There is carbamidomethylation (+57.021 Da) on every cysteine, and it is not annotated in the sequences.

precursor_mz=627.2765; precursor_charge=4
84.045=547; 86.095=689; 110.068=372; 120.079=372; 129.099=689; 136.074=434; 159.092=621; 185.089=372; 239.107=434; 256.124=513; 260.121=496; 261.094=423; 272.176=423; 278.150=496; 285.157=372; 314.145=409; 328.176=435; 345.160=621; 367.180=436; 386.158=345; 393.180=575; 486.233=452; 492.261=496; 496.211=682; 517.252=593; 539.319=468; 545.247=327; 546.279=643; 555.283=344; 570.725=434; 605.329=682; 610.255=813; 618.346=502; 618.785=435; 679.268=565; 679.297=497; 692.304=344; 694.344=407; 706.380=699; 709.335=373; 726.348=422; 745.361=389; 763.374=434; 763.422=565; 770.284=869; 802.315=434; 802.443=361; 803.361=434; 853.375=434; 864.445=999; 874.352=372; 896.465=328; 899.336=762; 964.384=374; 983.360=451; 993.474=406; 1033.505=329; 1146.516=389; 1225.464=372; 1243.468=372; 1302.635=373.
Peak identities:
- 84.045: imm E-H2O
- 86.095: imm L/I
- 159.092: imm W
- 260.121: int. TGT
- 278.150: y2
- 367.180: b3
- 393.180: y3
- 496.211: b4
- 517.252: y10-NH3^2
- 605.329: y5
- 610.255: b5
- 706.380: y6
- 745.361: y14-NH3^2
- 770.284: b6
- 864.445: y8
- 899.336: b7
- 983.360: b8-NH3
- 993.474: y9
- 1033.505: y10-NH3
- 1225.464: b10-H2O
- 1243.468: b10
- 1302.635: y13-H2O
Interpretation: HTQENCETWGVNGETGTLVDMK
Confidence: almost certain
Runners-up: none
Mods: only the fixed ones
Elemental formula: C103H160N30O39S2
Monoisotopic mass: 2505.0900 Da
Mass error: -5.2 ppm
Intensity explained: 43%
Bonds covered: 12 of 21
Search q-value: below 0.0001
Taxon: Homo sapiens
Measured neutral mass: 2505.077 Da

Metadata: The origin of the sample is Homo sapiens. Conditions of this sample: strain: 201B7 induced pluripotent stem cell line (passage 32); material: cell lysate tryptic digest. For digestion, trypsin was used. Note that the instrument was TripleTOF 5600.